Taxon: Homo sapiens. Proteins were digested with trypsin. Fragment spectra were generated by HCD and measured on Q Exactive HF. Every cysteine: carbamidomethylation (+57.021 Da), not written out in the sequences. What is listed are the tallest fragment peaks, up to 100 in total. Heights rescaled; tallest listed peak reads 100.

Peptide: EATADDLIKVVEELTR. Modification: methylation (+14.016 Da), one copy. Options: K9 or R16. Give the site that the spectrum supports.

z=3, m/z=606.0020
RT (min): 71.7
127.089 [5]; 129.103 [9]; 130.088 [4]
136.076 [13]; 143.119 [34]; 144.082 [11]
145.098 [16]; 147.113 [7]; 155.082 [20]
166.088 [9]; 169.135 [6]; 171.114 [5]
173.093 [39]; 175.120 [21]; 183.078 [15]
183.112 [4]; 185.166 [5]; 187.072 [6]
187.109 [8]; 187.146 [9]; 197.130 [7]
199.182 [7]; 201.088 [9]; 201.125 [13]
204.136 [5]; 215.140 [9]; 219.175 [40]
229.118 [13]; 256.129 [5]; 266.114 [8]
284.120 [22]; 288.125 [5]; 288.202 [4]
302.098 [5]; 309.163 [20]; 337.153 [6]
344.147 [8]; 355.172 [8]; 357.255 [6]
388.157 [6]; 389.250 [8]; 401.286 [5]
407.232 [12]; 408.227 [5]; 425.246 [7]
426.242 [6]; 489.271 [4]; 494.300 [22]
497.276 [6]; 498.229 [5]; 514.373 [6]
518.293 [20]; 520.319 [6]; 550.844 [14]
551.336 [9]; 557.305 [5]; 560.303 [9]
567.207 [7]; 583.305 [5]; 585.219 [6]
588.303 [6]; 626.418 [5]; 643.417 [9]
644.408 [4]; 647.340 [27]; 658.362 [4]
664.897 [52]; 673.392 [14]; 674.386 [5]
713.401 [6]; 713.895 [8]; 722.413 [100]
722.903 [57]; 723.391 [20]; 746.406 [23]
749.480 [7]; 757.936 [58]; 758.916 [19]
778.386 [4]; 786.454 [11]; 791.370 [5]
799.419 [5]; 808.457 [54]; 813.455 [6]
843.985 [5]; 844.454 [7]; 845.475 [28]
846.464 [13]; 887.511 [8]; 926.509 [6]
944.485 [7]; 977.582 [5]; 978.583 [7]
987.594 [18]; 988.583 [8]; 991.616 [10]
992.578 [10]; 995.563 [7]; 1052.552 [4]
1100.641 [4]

What is seen for y_5 at 647.340, y_6 at 746.406 and y_7 at 845.475 fits K9 and does not fit R16. Position of the modification: K9. Written out: EATADDLIK[Methyl]VVEELTR.

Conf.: high
Annotated peaks: a_2 at 173.093 | y_1 at 175.120 | b_2-18 at 183.078 | internal-AD at 187.072 | internal-LT-28 at 187.146 | internal-LT-18 at 197.130 | b_2 at 201.088 | internal-DL-28 at 201.125 | internal-LT at 215.140 | internal-DL at 229.118 | b_3-18 at 284.120 | internal-ADD at 302.098 | internal-DDL at 344.147 | y_3 at 389.250 | y_8^2 at 494.300 | y_4 at 518.293 | y_9^2 at 550.844 | b_6-18 at 585.219 | y_5 at 647.340 | y_11^2 at 664.897 | y_12-18^2 at 713.401 | y_12-17^2 at 713.895 | y_12^2 at 722.413 | y_6 at 746.406 | y_13^2 at 757.936 | y_14^2 at 808.457 | y_15^2 at 843.985 | y_7 at 845.475 | y_8 at 987.594 | b_10-18 at 1052.552